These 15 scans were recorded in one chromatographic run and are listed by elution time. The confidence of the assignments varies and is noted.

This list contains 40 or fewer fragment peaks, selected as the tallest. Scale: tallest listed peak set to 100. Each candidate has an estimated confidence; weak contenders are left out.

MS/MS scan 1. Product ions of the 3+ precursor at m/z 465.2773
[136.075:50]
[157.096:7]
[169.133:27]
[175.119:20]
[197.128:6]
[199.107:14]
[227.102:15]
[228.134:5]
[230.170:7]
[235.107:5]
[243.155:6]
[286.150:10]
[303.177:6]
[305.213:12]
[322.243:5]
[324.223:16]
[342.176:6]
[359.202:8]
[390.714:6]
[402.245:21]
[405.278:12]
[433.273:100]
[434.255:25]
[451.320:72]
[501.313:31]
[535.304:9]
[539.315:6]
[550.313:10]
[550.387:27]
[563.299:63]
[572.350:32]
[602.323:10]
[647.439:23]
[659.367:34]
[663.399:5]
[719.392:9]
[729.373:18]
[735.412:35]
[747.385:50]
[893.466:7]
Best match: [TMTpro]-EEPSPVK[TMTpro] - 99%
Identified fragments: intact tag (305.213); y3²⁺ (324.223); b1 (434.255); y1 (451.320); a2 (535.304); y2 (550.387); b2 (563.299); y3 (647.439); a4 (719.392); b4-H2O (729.373); b4 (747.385)

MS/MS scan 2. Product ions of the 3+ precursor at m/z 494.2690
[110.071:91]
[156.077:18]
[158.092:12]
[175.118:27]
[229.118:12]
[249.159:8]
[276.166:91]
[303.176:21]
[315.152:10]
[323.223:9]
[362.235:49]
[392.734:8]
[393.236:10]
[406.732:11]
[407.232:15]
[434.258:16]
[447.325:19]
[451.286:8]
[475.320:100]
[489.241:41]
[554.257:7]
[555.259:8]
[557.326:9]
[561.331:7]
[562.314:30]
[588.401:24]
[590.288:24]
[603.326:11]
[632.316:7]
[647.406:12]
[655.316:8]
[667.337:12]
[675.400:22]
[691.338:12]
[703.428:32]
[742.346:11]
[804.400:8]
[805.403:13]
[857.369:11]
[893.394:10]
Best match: [TMTpro]-GIIDSTTGEQR - 99%
Identified fragments: y1-NH3 (158.092); y1 (175.118); int ID (229.118); y2 (303.176); b1 (362.235); a2 (447.325); b2 (475.320); y4 (489.241); b3 (588.401); y5 (590.288); y6 (691.338); b4 (703.428); y8 (893.394)

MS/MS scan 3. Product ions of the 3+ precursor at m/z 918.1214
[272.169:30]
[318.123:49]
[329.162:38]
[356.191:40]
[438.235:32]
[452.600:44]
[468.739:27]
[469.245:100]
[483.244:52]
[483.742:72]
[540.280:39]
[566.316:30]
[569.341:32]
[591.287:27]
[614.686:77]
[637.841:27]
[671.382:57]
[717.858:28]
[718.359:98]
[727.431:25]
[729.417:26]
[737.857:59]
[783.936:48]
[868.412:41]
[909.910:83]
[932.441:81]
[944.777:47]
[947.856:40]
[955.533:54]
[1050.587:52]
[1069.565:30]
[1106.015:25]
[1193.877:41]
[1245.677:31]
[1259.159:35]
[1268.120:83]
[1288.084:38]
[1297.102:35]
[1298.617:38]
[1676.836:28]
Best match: [TMTpro]-RQEC[Carbamidomethyl]SIPVC[Carbamidomethyl]GQDQVTVAM[Oxidation]TPR - 90%
Identified fragments: y2 (272.169); y3-NH3 (356.191); b5²⁺ (483.244); y5 (591.287); b8²⁺ (637.841); b9²⁺ (717.858); b10-NH3²⁺ (737.857)

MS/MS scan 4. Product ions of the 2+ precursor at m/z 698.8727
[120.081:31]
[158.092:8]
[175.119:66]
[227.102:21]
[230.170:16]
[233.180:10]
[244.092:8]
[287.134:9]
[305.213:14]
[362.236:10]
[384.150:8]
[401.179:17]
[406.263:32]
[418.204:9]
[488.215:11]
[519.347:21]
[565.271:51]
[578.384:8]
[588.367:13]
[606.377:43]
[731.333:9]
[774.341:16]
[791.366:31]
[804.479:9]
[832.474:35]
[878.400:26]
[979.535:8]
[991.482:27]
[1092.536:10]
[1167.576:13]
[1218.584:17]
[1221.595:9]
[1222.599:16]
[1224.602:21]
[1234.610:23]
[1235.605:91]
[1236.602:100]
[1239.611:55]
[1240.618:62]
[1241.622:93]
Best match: [TMTpro]-TLSPEFNER - 99%
Identified fragments: imm(F) (120.081); y1-NH3 (158.092); y1 (175.119); int PE (227.102); int NE (244.092); y2-NH3 (287.134); intact tag (305.213); y3-NH3 (401.179); b1 (406.263); y3 (418.204); int PEFN (488.215); b2 (519.347); y4 (565.271); a3 (578.384); b3-H2O (588.367); b3 (606.377); y6-NH3 (774.341); y6 (791.366); a5 (804.479); b5 (832.474); y7 (878.400); b6 (979.535); y8 (991.482)

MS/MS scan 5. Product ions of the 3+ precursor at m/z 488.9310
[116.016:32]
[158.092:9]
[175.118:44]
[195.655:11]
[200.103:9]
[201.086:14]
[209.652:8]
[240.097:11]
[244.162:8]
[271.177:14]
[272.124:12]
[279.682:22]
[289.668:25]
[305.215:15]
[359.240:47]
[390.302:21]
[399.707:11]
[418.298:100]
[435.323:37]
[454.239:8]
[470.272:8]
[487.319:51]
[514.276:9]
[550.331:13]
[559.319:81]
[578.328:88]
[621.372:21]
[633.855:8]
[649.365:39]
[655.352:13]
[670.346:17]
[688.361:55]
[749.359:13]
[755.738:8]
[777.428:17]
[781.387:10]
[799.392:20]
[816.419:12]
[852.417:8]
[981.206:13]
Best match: [TMTpro]-LC[Carbamidomethyl]AQEAEALR - 99%
Identified fragments: y1-NH3 (158.092); y1 (175.118); int AQ (200.103); int EA (201.086); y2-NH3 (271.177); int AEA (272.124); intact tag (305.215); y3 (359.240); a1 (390.302); y7-H2O²⁺ (399.707); b1 (418.298); y4-H2O (470.272); a2 (550.331); y5 (559.319); b2 (578.328); a3 (621.372); b3 (649.365); y6-H2O (670.346); y6 (688.361); b4 (777.428); y7-NH3 (799.392); y7 (816.419)

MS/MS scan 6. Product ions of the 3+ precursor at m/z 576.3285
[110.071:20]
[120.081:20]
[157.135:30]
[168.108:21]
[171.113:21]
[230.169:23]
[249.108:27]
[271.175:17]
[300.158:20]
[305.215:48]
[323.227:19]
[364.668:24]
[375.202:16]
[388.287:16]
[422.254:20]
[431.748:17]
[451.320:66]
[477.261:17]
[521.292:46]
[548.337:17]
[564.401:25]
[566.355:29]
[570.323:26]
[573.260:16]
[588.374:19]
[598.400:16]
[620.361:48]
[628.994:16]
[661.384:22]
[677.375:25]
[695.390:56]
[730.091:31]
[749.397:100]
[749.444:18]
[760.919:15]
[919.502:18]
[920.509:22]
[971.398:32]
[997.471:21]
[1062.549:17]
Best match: [TMTpro]-DTVEVALEDK[TMTpro] - 99%
Identified fragments: int VA (171.113); int EVA (300.158); intact tag (305.215); y5-NH3²⁺ (431.748); y1 (451.320); b2 (521.292); y2-H2O (548.337); y2 (566.355); parent-H2O³⁺ (570.323); b3 (620.361); y3-H2O (677.375); y3 (695.390); b4 (749.397); b6 (919.502)

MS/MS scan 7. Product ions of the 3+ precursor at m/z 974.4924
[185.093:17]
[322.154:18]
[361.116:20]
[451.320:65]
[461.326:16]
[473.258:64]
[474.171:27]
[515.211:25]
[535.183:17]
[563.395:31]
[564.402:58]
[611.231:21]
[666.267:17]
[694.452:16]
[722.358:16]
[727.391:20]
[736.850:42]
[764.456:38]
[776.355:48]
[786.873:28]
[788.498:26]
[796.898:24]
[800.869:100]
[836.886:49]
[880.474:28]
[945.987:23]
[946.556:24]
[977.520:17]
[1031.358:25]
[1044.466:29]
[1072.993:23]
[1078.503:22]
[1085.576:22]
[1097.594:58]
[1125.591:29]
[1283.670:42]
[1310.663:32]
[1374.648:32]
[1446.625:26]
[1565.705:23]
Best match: [TMTpro]-REDSGLYWC[Carbamidomethyl]EAATEDGNVLK[TMTpro] - 90%
Identified fragments: int C[Carbamidomethyl]EA (361.116); y1 (451.320); b6-NH3²⁺ (473.258); y2 (564.402); y12-H2O²⁺ (796.898); b10²⁺ (800.869); b15²⁺ (1044.466); b16²⁺ (1072.993); a7 (1097.594); b7 (1125.591)

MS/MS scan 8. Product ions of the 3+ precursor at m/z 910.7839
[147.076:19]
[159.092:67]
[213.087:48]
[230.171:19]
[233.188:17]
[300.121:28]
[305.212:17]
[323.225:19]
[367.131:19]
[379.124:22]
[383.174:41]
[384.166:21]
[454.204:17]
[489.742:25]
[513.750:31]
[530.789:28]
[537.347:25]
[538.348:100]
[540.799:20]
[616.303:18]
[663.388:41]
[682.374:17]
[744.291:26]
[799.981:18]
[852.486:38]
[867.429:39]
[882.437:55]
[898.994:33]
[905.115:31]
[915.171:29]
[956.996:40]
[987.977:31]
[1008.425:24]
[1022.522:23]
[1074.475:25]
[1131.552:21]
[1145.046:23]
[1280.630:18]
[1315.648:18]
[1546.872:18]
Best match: [Acetyl]-ASPDWGYDDK[TMTpro]NGPEQWSK[TMTpro] - 60%
Identified fragments: imm(W) (159.092); int SPD (300.121); intact tag (305.212); y6-H2O²⁺ (530.789); y2 (538.348); y4 (852.486); y10²⁺ (898.994); parent-NH3³⁺ (905.115)

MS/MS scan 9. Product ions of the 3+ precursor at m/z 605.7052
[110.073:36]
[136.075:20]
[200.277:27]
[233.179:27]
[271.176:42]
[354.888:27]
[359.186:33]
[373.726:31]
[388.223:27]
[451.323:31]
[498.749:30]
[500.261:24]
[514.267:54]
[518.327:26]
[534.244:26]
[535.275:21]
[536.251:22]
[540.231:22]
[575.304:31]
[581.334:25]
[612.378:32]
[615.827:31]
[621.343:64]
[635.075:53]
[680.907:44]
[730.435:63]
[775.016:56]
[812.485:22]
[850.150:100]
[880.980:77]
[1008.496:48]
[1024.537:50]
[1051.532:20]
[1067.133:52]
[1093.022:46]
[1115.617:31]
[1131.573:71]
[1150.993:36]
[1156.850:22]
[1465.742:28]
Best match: [TMTpro]-VHAYIISYLK[TMTpro] - 90%
Identified fragments: imm(H) (110.073); imm(Y) (136.075); b2²⁺ (271.176); b4²⁺ (388.223); y1 (451.323); b3 (612.378)

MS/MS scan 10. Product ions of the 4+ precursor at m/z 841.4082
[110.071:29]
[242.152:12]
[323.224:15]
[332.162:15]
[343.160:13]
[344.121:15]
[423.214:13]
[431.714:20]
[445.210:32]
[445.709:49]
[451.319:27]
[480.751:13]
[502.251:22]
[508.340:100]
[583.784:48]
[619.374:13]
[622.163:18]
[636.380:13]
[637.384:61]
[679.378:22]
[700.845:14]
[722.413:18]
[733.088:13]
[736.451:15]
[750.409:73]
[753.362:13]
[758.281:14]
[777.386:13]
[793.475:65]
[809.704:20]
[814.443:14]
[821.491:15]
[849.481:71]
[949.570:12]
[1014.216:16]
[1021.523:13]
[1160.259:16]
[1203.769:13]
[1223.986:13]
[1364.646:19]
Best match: [TMTpro]-LTC[Carbamidomethyl]AVGDGGNDVSMIQESDC[Carbamidomethyl]GVGVEGK[TMTpro] - 90%
Identified fragments: int SMI (332.162); int AVGD (343.160); int DGGN (344.121); y1 (451.319); y2 (508.340); y3-H2O (619.374); y3 (637.384); b3 (679.378); y4 (736.451); b4 (750.409); y5 (793.475); a5 (821.491); b5 (849.481); y7 (949.570); b7 (1021.523); b11 (1364.646)

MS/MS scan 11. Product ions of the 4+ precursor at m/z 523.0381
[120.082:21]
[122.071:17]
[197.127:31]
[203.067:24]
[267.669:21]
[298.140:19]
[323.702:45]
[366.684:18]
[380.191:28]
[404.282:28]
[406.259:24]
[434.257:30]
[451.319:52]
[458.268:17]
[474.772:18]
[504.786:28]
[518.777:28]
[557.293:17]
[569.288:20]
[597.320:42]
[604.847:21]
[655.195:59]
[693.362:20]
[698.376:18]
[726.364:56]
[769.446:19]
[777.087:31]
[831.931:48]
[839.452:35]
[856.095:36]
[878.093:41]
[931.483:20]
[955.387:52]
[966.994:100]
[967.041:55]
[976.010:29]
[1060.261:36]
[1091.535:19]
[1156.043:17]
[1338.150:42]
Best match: [TMTpro]-EYELLSDELNQK[TMTpro] - 90%
Identified fragments: a1 (406.259); b1 (434.257); y1 (451.319); parent-NH3⁴⁺ (518.777); b2 (597.320); a3 (698.376); b3 (726.364); b4 (839.452)

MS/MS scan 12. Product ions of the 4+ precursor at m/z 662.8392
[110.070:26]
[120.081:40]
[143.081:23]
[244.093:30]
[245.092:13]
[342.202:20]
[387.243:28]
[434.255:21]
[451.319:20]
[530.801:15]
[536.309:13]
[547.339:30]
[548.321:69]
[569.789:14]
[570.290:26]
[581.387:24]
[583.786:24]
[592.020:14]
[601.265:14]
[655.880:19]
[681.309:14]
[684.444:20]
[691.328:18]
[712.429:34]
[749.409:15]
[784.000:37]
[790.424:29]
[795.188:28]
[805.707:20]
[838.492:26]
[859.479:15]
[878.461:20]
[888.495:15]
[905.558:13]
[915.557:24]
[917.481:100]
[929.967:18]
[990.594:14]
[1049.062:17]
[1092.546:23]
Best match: [TMTpro]-ELGGESNFGDALLDAGESMK[TMTpro] - 60%
Identified fragments: imm(F) (120.081); b1 (434.255); y1 (451.319); b2 (547.339); b5 (790.424); y15²⁺ (929.967)

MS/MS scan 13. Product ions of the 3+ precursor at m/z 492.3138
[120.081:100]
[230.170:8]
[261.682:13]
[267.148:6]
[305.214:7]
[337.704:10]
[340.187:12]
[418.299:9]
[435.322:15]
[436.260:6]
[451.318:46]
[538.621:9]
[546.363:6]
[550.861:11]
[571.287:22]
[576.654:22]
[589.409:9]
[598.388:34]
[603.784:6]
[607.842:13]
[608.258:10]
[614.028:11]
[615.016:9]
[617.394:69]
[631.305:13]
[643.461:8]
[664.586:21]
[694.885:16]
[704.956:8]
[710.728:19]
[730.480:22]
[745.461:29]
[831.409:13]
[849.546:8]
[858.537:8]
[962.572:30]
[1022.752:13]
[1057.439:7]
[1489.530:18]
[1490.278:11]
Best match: [TMTpro]-LQALFFK[TMTpro] - 99%
Identified fragments: imm(F) (120.081); intact tag (305.214); b1 (418.299); y1 (451.318); b2 (546.363); a3 (589.409); y2 (598.388); b3 (617.394); b4 (730.480); y3 (745.461); y4 (858.537)

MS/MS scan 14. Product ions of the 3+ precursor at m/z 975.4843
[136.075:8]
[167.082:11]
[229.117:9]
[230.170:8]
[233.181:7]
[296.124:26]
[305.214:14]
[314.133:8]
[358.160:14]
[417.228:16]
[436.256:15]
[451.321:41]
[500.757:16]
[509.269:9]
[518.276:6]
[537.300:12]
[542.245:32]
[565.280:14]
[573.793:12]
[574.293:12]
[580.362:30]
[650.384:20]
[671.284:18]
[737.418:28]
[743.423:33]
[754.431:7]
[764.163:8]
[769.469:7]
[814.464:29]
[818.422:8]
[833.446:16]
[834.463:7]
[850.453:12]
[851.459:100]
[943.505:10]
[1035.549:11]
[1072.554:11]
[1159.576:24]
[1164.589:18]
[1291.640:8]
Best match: [TMTpro]-MTLSNPSELDELMSEEAYEK[TMTpro] - 99%
Identified fragments: imm(Y) (136.075); int LD (229.117); int PSE-H2O (296.124); intact tag (305.214); int PSE (314.133); int ELD (358.160); b1 (436.256); y1 (451.321); b2 (537.300); int PSELD (542.245); y2 (580.362); b3 (650.384); int PSELDE (671.284); b4 (737.418); y3 (743.423); y4 (814.464); b5-H2O (833.446); b5 (851.459); y5 (943.505); b7 (1035.549); y6 (1072.554); y7 (1159.576); b8 (1164.589)

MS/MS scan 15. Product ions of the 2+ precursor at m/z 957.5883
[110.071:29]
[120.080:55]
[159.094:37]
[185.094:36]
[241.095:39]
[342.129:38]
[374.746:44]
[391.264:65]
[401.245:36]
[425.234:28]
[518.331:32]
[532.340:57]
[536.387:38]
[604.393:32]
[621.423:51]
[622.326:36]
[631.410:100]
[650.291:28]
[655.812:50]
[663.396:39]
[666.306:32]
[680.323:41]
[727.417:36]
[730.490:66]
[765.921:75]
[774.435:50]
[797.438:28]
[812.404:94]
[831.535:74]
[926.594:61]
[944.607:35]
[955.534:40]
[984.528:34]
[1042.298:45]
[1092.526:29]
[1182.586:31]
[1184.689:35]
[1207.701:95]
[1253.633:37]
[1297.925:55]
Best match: [TMTpro]-NVLVTIYWLGK[TMTpro] - 99%
Identified fragments: imm(W) (159.094); a1 (391.264); b2 (518.331); y3-NH3 (604.393); y3 (621.423); b3 (631.410); b4 (730.490); b5 (831.535); b6-H2O (926.594); b6 (944.607); y7 (1184.689)

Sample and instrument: The material is from Homo sapiens. Sample details: run type: fraction series; material: spinal cord tissue; extract: high-pH reversed-phase peptide fraction; fraction: 58. Protein cleavage by trypsin. Recorded with HCD fragmentation (instrument: Orbitrap Astral).